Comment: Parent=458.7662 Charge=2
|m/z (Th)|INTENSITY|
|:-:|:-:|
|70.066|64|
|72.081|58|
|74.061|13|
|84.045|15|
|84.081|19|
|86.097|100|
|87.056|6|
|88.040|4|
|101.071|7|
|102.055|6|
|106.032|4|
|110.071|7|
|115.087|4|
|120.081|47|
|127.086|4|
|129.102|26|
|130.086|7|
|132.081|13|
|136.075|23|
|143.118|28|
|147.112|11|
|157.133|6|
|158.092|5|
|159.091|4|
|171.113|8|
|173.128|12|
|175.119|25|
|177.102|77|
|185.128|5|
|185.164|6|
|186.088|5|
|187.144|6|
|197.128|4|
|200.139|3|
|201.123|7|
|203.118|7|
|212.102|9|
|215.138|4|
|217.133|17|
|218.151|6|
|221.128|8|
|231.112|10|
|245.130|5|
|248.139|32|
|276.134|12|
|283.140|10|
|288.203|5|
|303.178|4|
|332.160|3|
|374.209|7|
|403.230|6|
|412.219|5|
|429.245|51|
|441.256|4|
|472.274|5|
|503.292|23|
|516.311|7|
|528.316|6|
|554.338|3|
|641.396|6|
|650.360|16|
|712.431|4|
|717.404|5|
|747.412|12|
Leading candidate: (+57.02)-FALVPNAK - probable, 90%
Precursor mass error: +0.0 ppm
Order taken from the database: P5-N6
Explained peaks: 70.07 Imm-P, 72.08 Imm-V, 84.08 Imm-K-NH3, 86.10 Imm-L/I, 87.06 Imm-N, 120.08 Imm-F, 129.10 y1-H2O, 130.09 y1-NH3, 147.11 y1, 157.13 internal AL-CO, 158.09 internal NA-CO, 177.10 a1, 185.13 internal AL, 186.09 internal NA, 197.13 internal VP, 200.14 y2-H2O, 201.12 y2-NH3, 212.10 internal PN, 218.15 y2, 248.14 a2, 276.13 b2, 283.14 internal PNA, 412.22 y4-NH3, 429.25 y4, 528.32 y5, 641.40 y6, 712.43 y7

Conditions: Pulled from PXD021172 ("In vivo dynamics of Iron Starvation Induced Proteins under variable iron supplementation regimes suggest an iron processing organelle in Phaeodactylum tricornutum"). Source species: Phaeodactylum tricornutum. The sample: material: cells. Proteolytic enzyme: trypsin. Acquired on Q Exactive Plus.